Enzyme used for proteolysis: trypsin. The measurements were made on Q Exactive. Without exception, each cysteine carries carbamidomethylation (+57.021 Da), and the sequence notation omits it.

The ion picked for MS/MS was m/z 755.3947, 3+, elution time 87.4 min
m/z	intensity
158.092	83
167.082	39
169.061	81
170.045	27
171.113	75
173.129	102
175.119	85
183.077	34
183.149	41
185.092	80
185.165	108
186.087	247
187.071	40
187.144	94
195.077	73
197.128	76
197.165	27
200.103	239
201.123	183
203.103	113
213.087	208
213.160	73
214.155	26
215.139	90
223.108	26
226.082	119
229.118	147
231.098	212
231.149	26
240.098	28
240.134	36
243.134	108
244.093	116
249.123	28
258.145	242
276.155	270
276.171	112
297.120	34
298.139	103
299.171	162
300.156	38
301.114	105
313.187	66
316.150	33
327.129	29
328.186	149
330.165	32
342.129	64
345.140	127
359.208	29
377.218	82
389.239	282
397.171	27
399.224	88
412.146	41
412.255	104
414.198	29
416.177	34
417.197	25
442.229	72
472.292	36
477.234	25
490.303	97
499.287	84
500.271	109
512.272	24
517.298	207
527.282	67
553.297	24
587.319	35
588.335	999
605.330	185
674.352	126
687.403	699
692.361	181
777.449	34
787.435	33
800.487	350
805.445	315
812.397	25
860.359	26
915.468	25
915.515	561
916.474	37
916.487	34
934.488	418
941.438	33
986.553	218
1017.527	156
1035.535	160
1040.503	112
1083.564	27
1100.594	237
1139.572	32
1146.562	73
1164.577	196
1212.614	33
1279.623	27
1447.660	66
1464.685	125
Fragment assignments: 276.155 y2; 389.239 y3; 517.298 y4; 588.335 y5; 687.403 y6; 800.487 y7; 915.515 y8; 986.553 y9; 1100.594 y10; 276.171 b2; 377.218 b3; 490.303 b4; 605.330 b5; 692.361 b6; 805.445 b7; 934.488 b8; 1035.535 b9; 1164.577 b10; 1464.685 b13; 258.145 y2-H2O; 499.287 y4-H2O; 500.271 y4-NH3; 1083.564 y10-NH3; 1212.614 y11-NH3; 359.208 b3-H2O; 472.292 b4-H2O; 587.319 b5-H2O; 674.352 b6-H2O; 787.435 b7-H2O; 916.474 b8-H2O; 1017.527 b9-H2O; 1146.562 b10-H2O; 1447.660 b13-NH3; 777.449 a7; 158.092 internal NA-CO; 171.113 internal VA; 173.129 internal SL-CO; 185.165 internal LV-CO; 186.087 internal NA; 187.071 internal AD; 187.144 internal TI-CO; 197.128 internal TI-H2O; 200.103 internal AQ; 201.123 internal SL; 203.103 internal ET-CO; 213.087 internal ET-H2O; 213.160 internal LV; 215.139 internal TI; 226.082 internal EN-H2O; 229.118 internal ID; 231.098 internal ET; 243.134 internal LE; 244.093 internal EN; 249.123 internal FT; 298.139 internal IDS-H2O; 299.171 internal VAQ; 300.156 internal ADL; 301.114 internal NAD; 313.187 internal AQI; 316.150 internal IDS; 327.129 internal TEN-H2O; 328.186 internal DLV; 330.165 internal TID; 345.140 internal TEN; 399.224 internal ADLV; 412.255 internal LVAQ; 414.198 internal NADL; 416.177 internal TENA; 417.197 internal TIDS; 442.229 internal AQIE; 477.234 internal FTID
Sequences that fit:
1) KFTIDSLETENADLVAQIEK, 0.99
Modifications: none
Molecular formula: C99H162N24O36
Theoretical neutral mass: 2263.1584 Da
Precursor error: +1.7 ppm
Bond coverage: 17 of 19
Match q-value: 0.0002